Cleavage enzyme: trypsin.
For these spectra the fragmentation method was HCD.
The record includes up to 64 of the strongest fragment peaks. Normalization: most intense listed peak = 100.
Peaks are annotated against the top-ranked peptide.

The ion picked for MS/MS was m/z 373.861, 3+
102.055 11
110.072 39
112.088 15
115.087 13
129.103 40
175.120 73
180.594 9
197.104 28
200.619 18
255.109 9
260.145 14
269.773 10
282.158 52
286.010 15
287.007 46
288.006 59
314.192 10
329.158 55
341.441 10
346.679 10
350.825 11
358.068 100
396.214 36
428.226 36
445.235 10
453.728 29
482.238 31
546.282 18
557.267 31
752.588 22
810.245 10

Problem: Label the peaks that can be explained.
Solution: 175.120 is y1, 282.158 is y4^2, 346.679 is y5^2, 396.214 is y6^2, 453.728 is y7^2, 329.158 is b3, 428.226 is b4, 557.267 is b5, 314.192 is y2-17, 445.235 is y3-17, 546.282 is y4-17, 197.104 is b2-17, 102.055 is E immonium, 112.088 is R-17 immonium

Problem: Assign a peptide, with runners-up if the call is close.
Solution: GRDVETMRR
Probability: 99%

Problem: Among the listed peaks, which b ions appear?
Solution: b3, b4 and b5.

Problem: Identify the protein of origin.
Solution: Importin subunit alpha-4 (KPNA3, O00505, Homo sapiens), residues 19 to 27 (other genes whose proteins hold it: 1).

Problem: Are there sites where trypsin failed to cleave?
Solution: The peptide has 2, after R2 and R8.